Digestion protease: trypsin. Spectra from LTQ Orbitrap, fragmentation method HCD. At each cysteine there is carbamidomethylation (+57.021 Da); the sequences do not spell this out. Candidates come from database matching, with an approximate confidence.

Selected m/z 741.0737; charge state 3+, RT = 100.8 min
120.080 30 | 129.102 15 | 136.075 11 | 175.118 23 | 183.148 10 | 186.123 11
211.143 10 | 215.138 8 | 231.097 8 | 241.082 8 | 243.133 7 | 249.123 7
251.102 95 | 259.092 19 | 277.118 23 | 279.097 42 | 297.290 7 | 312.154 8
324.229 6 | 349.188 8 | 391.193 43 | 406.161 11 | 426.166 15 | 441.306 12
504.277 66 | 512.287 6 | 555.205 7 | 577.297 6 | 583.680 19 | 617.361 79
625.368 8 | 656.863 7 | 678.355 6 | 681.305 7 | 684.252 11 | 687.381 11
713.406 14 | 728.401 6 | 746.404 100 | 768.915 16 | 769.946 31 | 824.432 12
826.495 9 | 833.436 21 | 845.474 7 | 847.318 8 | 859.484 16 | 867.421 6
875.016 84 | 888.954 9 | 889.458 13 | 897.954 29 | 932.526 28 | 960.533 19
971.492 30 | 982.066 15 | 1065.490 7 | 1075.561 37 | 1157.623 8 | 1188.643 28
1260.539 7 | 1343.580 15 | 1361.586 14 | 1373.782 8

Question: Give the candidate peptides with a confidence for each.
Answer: EEVDPILLRPVDDLELTVR
ID confidence: fairly confident
Lower-ranked matches: none in contention

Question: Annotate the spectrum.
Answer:
875.016 y15^2
617.361 y5
769.946 y13^2
932.526 y16^2
175.118 y1
259.092 b2
982.066 y17^2
713.406 y12^2
826.495 y14^2
312.154 internal-VDP
241.082 b2-H2O
231.097 a2
656.863 y11^2
845.474 y7
324.229 internal-PIL
Another precursor seems to contribute: DYFEEYGKIDTIEIITDR (3+), giving b2 279.097, y3 391.193, b3 426.166, y4 504.277, b4 555.205, b5 684.252, y6 746.404, b6 847.318, y7 859.484, y8 960.533, y9 1075.561, y10 1188.643, b10 1260.539, b11 1361.586